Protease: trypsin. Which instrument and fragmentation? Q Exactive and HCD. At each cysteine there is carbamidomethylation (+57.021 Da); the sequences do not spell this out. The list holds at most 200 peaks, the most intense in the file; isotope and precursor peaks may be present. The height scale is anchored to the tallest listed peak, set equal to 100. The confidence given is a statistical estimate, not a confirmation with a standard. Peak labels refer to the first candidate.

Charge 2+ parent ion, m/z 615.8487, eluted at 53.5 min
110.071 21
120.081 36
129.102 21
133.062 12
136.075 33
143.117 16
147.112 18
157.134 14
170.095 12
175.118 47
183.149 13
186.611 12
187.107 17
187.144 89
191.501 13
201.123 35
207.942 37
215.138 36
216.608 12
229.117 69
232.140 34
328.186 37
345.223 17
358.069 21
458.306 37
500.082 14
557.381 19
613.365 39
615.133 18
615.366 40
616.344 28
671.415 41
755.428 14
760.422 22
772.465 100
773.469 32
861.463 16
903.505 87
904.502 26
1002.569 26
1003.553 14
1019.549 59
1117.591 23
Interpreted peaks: y1 175.118; y2 232.140; y3 345.223; y4 458.306; y6 671.415; y7 772.465; y8 903.505; y9 1002.569; y10 1117.591; b2 229.117; b3 328.186; a2 201.123; y7 13C 773.469; y8 13C 904.502
First choice: LDVMTNVLLGR
P(correct): 0.99
Lower-ranked matches: none
Modifications: none
Elemental formula: C53H95N15O16S
Calculated monoisotopic mass: 1229.6802 Da
Precursor error: +2.2 ppm
Explained intensity: 46%
Cleavages seen: 9 of 10
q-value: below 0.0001
Neutral mass: 1229.683 Da